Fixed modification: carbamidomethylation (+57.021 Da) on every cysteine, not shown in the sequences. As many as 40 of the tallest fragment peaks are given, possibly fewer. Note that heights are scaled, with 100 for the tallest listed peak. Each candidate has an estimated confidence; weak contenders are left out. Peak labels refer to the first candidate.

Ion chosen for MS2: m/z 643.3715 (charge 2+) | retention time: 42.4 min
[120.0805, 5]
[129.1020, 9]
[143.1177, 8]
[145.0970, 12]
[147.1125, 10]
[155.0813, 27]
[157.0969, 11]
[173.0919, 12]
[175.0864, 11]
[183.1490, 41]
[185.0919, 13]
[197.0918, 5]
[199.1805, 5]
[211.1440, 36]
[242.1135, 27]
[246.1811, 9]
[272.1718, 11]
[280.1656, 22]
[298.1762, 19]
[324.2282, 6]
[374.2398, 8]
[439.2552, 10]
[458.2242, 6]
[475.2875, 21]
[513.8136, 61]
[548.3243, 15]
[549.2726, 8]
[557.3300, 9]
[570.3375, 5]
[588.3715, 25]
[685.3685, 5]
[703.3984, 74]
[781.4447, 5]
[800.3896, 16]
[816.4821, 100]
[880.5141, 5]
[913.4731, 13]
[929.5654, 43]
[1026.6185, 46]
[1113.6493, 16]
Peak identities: [(129.1020, "y1-H2O"), (145.0970, "a2"), (147.1125, "y1"), (155.0813, "b2-H2O"), (157.0969, "int(SP-CO)"), (173.0919, "b2"), (183.1490, "int(PL-CO)"), (185.0919, "int(SP)"), (211.1440, "int(PL)"), (242.1135, "b3-H2O"), (246.1811, "y2"), (280.1656, "int(SPL-H2O)"), (298.1762, "int(SPL)"), (324.2282, "int(PLI)"), (374.2398, "y3"), (439.2552, "int(PLID)"), (458.2242, "int(DLTQ)"), (475.2875, "y4"), (513.8136, "y9^2+"), (548.3243, "y10-H2O^2+"), (557.3300, "y10^2+"), (588.3715, "y5"), (703.3984, "y6"), (816.4821, "y7"), (929.5654, "y8"), (1026.6185, "y9"), (1113.6493, "y10")]
Candidate sequences:
1. ATSPLIDLTQVK, probability 0.99
Elemental formula: C57H100N14O19
Theoretical neutral mass: 1284.7289 Da
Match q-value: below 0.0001

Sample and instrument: Sample source (organism): Prevotella intermedia ATCC 25611 = DSM 20706. Sample conditions: strain: ATCC 25611; medium: brain-heart infusion and tryptic soy broth with hemin, vitamin K and cysteine; time: 24 h growth. The protein sample was treated with trypsin for digestion. The data come from Orbitrap Fusion Lumos.